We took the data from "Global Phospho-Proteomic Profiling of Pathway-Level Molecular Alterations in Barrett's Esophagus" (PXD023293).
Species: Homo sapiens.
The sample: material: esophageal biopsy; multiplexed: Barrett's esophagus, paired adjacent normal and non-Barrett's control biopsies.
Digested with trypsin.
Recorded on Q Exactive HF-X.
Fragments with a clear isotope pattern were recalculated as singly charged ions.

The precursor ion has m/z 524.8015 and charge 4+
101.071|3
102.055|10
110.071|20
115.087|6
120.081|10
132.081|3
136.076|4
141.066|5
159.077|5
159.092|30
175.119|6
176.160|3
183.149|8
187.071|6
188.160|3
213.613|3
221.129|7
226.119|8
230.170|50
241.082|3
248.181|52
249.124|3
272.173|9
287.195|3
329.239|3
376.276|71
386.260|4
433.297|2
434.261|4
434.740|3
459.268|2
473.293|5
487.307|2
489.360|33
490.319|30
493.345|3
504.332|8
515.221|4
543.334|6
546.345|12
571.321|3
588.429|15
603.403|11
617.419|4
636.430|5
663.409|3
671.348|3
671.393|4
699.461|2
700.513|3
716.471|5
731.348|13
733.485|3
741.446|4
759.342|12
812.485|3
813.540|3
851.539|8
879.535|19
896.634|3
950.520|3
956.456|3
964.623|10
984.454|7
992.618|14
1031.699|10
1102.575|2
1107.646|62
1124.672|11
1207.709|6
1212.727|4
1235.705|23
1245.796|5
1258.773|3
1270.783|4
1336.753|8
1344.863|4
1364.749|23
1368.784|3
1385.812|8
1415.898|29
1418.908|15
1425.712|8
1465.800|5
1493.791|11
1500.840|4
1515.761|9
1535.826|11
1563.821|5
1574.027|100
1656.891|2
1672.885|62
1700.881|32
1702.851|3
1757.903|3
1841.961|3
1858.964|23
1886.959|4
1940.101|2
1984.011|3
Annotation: y1 +K(tmt) at 376.276, y2 +N at 490.319, y3 +L at 603.403, b2 +(tmt)-EK(tmt) at 716.471, b3 +Y at 879.535, b4 +I at 992.618, b5 +D at 1107.646, b6 +Q at 1235.705, b7 +E at 1364.749, b8 +E at 1493.791, y2-NH3 at 473.293, a3 at 851.539, a4 at 964.623, a6 at 1207.709, a7 at 1336.753, a8 at 1465.800, immonium Q at 101.071, immonium E at 102.055, immonium Y at 136.076, cleaved tag at 230.170
Suggested sequence: (tmt)-EK(tmt)YIDQEELNK(tmt) - 0.99
PTMs: a TMT 6/10/11-plex tag on the N-terminus, a TMT 6/10/11-plex tag on K2 and a TMT 6/10/11-plex tag on K11
Elemental formula: C85[13C]12H157N18[15N]3O29
Theoretical neutral mass: 2095.1770 Da
Error: -0.0 ppm
Backbone bonds with an ion: 9 of 10
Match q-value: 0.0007
Precursor neutral mass: 2095.177 Da
Residues the ladder does not order: E1-K2